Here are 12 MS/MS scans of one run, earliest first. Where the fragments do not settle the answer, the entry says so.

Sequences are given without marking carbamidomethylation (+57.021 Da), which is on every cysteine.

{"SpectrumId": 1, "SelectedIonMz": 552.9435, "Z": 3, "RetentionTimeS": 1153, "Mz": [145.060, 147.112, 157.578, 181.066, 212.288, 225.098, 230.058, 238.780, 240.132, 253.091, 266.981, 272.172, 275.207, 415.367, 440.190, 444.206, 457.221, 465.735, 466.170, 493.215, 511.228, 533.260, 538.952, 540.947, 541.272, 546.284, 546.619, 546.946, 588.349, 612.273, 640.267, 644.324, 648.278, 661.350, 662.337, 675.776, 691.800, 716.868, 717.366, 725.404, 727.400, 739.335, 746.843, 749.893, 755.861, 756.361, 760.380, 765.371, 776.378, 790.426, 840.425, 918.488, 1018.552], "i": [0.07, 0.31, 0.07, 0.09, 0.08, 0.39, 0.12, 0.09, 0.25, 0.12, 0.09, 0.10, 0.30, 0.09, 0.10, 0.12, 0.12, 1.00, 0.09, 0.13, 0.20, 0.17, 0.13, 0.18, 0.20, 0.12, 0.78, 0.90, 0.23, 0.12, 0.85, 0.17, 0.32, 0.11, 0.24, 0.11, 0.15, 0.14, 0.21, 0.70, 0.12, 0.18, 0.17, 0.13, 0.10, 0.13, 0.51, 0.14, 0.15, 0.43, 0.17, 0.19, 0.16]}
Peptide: HSGASAEVQKEEEKK, very strong
Chemical formula: C68H113N21O27
Matched intensity: 49%
Backbone bonds with an ion: 10 of 14
Fragment annotation: 145.060 int. SG; 147.112 y1; 225.098 b2; 275.207 y2; 440.190 b5; 493.215 b6-H2O; 511.228 b6; 546.946 precursor-H2O+++; 612.273 a7; 640.267 b7; 644.324 y5-H2O; 662.337 y5; 691.800 b13++; 716.868 y13++; 717.366 y13++ iso1; 739.335 b8; 746.843 b14-H2O++; 755.861 b14++; 756.361 b14++ iso1; 760.380 y14++; 790.426 y6; 918.488 y7

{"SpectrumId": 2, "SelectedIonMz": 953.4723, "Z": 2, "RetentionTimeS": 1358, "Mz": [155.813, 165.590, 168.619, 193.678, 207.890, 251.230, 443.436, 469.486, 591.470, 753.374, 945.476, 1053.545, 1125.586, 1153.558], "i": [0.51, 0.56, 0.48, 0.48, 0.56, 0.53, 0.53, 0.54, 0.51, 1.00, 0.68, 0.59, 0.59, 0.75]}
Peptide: QGANSRPVNQTPPPEGEK, weak
Fragment annotation: 753.374 y7; 1153.558 b11

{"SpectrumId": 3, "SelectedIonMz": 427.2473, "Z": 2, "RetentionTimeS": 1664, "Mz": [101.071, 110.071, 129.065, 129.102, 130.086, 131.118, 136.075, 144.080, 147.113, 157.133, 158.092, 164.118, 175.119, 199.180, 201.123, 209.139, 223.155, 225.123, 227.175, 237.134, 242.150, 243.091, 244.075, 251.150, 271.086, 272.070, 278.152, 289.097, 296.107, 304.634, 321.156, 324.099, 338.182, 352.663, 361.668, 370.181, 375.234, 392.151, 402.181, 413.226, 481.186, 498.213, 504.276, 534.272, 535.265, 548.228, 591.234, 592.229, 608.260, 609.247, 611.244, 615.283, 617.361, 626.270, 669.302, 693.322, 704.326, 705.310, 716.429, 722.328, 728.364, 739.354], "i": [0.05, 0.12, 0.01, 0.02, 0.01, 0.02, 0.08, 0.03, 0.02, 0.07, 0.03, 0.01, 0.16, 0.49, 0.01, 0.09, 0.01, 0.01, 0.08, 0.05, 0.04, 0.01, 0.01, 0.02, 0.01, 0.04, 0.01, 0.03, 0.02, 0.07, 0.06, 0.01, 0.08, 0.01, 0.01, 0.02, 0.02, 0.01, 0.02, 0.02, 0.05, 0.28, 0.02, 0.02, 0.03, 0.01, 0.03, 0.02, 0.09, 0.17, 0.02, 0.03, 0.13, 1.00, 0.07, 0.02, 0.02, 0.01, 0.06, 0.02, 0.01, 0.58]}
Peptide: HVLEISR, strong
Chemical formula: C37H64N12O11
Matched intensity: 15%
Backbone bonds with an ion: 5 of 6
Fragment annotation: 110.071 Imm-H; 158.092 y1-NH3; 175.119 y1; 209.139 a2; 237.134 b2; 375.234 y3; 504.276 y4; 617.361 y5; 716.429 y6

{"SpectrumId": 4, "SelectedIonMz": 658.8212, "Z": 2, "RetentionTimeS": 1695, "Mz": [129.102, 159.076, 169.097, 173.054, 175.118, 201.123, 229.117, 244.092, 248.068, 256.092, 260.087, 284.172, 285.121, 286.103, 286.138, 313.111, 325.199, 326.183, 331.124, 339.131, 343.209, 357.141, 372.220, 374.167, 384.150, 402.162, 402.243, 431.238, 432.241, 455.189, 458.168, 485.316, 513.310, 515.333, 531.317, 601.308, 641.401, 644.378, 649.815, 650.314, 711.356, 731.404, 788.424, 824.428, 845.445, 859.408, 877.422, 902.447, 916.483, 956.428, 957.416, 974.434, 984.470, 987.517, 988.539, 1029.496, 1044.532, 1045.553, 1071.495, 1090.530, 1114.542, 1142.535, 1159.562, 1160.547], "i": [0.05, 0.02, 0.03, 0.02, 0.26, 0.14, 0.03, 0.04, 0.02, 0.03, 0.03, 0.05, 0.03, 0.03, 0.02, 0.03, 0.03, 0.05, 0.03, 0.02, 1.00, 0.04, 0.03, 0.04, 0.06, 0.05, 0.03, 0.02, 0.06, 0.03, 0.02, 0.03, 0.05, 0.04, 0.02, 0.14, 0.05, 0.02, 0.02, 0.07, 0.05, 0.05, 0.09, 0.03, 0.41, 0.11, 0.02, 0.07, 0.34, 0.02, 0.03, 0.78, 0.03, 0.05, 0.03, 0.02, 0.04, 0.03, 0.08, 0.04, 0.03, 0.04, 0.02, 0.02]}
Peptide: DISCLNRDPAR, very strong
Chemical formula: C52H89N19O19S
Matched intensity: 57%
Backbone bonds with an ion: 6 of 10
Fragment annotation: 169.097 int. PA; 175.118 y1; 201.123 a2; 229.117 b2; 248.068 int. SC; 325.199 y3-H2O; 326.183 y3-NH3; 343.209 y3; 458.168 b4-H2O; 601.308 y10++; 649.815 precursor-H2O++; 650.314 precursor-NH3++; 711.356 y6-NH3; 824.428 y7-NH3; 859.408 b7; 956.428 b8-H2O; 957.416 b8-NH3; 974.434 b8; 984.470 y8-NH3; 1071.495 b9; 1142.535 b10

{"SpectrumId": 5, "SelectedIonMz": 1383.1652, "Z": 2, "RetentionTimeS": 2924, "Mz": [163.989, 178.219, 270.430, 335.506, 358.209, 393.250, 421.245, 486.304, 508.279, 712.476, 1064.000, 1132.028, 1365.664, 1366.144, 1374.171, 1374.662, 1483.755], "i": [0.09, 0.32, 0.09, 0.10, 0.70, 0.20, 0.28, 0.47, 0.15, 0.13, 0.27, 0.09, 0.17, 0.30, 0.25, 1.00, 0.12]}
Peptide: QPIVSNPCGTNNGGCSHLCLIKPGGK, weak
Fragment annotation: 358.209 y4; 421.245 b4-NH3; 486.304 y5; 508.279 b5-NH3; 712.476 y7; 1064.000 y20++; 1374.171 precursor-H2O++; 1374.662 precursor-NH3++; 1483.755 y14

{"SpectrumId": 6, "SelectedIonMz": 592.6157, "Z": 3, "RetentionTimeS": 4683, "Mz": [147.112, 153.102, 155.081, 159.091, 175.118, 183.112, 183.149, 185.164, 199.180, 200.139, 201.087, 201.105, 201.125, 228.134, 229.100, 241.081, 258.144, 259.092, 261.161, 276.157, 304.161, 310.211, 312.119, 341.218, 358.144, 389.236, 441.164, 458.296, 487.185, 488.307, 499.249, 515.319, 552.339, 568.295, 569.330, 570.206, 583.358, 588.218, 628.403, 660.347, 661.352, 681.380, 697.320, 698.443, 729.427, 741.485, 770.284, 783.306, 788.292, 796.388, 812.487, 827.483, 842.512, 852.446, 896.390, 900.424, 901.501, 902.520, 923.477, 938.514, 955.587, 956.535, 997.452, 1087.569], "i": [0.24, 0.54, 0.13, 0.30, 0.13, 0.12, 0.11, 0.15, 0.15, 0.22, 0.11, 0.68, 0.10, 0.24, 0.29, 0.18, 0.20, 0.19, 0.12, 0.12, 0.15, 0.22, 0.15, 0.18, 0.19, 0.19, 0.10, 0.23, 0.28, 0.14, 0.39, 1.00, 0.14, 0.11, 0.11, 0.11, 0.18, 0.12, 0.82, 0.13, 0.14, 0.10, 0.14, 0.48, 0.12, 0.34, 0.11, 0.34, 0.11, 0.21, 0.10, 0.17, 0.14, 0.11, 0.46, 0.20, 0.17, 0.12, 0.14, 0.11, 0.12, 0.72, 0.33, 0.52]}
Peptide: EAEEEEASCLLGPTLK, very strong
Chemical formula: C74H122N18O30S
Matched intensity: 23%
Backbone bonds with an ion: 8 of 15
Fragment annotation: 147.112 y1; 201.087 b2; 312.119 b3-H2O; 441.164 b4-H2O; 458.296 y4; 515.319 y5; 570.206 b5-H2O; 588.218 b5; 628.403 y6; 741.485 y7; 770.284 b7-H2O; 788.292 b7

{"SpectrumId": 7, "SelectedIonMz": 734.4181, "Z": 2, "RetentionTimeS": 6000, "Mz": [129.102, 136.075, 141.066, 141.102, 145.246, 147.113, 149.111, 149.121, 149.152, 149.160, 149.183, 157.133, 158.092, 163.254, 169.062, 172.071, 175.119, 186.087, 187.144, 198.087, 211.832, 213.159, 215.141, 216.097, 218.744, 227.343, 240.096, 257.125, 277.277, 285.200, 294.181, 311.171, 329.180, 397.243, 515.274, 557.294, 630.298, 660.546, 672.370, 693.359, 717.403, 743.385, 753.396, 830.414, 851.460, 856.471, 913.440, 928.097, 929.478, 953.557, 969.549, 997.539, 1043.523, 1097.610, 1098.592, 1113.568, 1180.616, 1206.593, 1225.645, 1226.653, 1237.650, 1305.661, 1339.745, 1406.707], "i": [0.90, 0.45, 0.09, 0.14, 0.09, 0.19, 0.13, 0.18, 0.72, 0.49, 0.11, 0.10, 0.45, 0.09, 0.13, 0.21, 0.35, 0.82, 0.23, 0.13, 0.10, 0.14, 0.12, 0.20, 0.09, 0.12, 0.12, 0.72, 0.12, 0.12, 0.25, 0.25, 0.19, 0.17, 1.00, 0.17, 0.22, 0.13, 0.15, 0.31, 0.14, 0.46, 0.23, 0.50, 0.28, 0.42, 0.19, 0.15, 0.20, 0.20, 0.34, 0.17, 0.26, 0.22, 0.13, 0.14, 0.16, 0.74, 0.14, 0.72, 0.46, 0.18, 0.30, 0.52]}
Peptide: KLEQLLLDGPWR, very strong
Chemical formula: C68H110N18O18
Matched intensity: 26%
Backbone bonds with an ion: 9 of 11
Fragment annotation: 158.092 y1-NH3; 175.119 y1; 515.274 y4; 630.298 y5; 743.385 y6; 856.471 y7; 953.557 b8; 969.549 y8; 1097.610 y9; 1226.653 y10; 1339.745 y11
Probable co-eluting peptide: NAALNTIVTVYNVHGDQVFK, charge 3, m/z 735.05; its peaks: 147.113 y1; 186.087 b2; 257.125 b3; 294.181 y2; 693.359 y6; 830.414 y7; 929.478 y8; 1043.523 y9; 1206.593 y10; 1305.661 y11; 1406.707 y12

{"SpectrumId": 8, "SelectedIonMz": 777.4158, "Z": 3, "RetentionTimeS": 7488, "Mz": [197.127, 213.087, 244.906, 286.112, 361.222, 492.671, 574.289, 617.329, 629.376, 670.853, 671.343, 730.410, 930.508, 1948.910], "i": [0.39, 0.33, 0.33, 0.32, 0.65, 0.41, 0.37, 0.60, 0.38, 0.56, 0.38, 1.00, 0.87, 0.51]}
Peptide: KTQLLHVFEEDFILNNLEK, weak
Fragment annotation: 361.222 b6++; 617.329 y5; 670.853 b11++; 730.410 y6

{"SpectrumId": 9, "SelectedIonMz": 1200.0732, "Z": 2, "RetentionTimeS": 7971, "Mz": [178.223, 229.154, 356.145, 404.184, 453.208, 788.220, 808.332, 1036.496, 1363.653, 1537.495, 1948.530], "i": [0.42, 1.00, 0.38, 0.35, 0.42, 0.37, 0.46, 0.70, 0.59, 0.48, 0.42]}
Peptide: MLAPDPDPNGELLPGSPNPEEPI, weak
Fragment annotation: 229.154 y2; 356.145 int. PEE; 453.208 int. PGSPN; 1036.496 y10; 1363.653 b13

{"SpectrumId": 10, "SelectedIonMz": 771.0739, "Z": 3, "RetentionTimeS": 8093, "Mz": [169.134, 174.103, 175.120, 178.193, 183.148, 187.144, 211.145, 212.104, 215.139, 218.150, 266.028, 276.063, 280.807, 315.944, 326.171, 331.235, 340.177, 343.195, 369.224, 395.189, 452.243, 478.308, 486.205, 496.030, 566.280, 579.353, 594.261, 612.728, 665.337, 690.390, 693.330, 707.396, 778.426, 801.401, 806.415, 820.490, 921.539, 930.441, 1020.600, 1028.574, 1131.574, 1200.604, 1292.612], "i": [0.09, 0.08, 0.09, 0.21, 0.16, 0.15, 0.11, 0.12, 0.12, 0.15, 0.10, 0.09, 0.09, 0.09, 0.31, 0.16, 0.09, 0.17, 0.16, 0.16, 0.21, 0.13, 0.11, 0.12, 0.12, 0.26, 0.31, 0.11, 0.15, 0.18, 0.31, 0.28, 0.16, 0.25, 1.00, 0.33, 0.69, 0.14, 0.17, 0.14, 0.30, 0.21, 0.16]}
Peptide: VGADNHVLPLDCVTLQTFLAK, very strong
Chemical formula: C103H167N27O31S
Matched intensity: 68%
Backbone bonds with an ion: 13 of 20
Fragment annotation: 183.148 int. LP-CO; 187.144 int. TL-CO; 211.145 int. LP; 215.139 int. TL; 218.150 y2; 276.063 int. DC; 326.171 int. PLD; 331.235 y3; 343.195 int. TLQ; 452.243 b9++; 478.308 y4; 486.205 int. PLDC; 579.353 y5; 594.261 b6; 665.337 a7; 690.390 y6-NH3; 693.330 b7; 707.396 y6; 806.415 b8; 820.490 y7; 921.539 y8; 1020.600 y9; 1131.574 b11

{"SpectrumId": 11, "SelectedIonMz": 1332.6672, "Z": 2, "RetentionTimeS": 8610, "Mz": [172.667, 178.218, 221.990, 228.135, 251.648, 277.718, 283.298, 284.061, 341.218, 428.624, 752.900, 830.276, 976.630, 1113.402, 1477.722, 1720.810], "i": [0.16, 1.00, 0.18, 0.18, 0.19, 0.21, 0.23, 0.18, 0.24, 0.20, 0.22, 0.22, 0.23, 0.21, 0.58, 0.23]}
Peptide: NILVFEDLGWPTGLSIDYLNNDR, weak
Fragment annotation: 228.135 b2; 341.218 b3; 1477.722 y13; 1720.810 y15

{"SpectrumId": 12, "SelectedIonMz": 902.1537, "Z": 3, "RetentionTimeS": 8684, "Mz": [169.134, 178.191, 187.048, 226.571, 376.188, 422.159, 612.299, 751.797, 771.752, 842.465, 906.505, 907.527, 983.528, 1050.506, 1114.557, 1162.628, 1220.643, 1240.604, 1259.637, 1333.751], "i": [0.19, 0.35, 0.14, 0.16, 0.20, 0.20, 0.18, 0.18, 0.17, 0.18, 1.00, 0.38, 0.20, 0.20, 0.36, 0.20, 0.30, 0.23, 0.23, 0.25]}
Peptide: TNGYLIHALMGSIISNLPSWIYLK, weak
Fragment annotation: 906.505 y7; 983.528 b9; 1114.557 b10; 1240.604 b12-H2O; 1333.751 y11

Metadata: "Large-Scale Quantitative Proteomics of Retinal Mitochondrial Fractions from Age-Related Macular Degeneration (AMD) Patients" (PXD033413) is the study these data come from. Species of origin: Homo sapiens. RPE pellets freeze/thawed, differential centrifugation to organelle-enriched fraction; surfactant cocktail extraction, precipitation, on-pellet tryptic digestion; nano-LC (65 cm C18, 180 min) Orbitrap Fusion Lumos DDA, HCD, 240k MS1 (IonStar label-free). Experimental condition: material: retinal pigment epithelium, organelle-enriched fraction; clinical group: early AMD (Minnesota Grading System stage 2). Protease: trypsin. Measurements were performed with Orbitrap Fusion Lumos as the instrument.